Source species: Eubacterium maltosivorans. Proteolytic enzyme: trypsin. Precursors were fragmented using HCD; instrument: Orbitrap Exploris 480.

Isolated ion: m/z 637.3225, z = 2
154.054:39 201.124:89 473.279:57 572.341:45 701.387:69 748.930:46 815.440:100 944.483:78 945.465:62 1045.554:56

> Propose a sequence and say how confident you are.
DLTENEVNALR 99%

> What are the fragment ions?
y4 = 473.279; y5 +V = 572.341; y6 +E = 701.387; y7 +N = 815.440; y8 +E = 944.483; a2 = 201.124